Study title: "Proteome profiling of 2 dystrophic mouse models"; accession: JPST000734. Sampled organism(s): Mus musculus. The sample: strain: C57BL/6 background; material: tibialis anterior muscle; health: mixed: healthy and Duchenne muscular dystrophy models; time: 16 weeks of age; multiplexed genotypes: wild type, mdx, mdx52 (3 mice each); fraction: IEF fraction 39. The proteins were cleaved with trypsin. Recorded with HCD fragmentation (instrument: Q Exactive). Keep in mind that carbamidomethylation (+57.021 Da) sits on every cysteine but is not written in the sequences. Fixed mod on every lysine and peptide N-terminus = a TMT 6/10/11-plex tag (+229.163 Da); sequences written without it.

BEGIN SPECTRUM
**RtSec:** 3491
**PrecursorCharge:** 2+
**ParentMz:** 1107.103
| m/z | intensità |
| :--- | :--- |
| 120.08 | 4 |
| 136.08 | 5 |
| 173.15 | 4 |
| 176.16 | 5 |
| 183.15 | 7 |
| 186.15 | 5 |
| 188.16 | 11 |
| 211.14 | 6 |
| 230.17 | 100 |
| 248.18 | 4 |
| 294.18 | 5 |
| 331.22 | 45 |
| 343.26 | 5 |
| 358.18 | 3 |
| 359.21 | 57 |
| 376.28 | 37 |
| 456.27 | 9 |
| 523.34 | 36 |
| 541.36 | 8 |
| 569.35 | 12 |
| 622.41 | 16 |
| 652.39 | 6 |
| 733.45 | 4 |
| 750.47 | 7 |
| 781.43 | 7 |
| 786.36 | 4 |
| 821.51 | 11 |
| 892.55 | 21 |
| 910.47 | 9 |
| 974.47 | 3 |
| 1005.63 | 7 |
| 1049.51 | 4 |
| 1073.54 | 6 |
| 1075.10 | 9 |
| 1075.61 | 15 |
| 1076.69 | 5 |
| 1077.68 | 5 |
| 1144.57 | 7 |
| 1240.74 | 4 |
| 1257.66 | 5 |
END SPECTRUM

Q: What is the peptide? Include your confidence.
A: {"EPLM(ox)EEYAIAAQVFK": "99%"}

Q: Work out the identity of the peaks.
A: F immonium at 120.08, Y immonium at 136.08, internal PL-CO at 183.15, internal PL at 211.14, tag ion at 230.17, a1 at 331.22, internal PLM(ox) at 358.18, b1 at 359.21, y1 at 376.28, b2 at 456.27, y2 at 523.34, a3 at 541.36, b3 at 569.35, y3 at 622.41, b4-CH4SO at 652.39, y4-NH3 at 733.45, y4 at 750.47, b5-CH4SO at 781.43, y5 at 821.51, y6 at 892.55, b6-CH4SO at 910.47, b6 at 974.47, y7 at 1005.63, b7-CH4SO at 1073.54, precursor-CH4SO 2+ at 1075.10, precursor-CH4SO 2+ isotope at 1075.61, b8-CH4SO at 1144.57, b9-CH4SO at 1257.66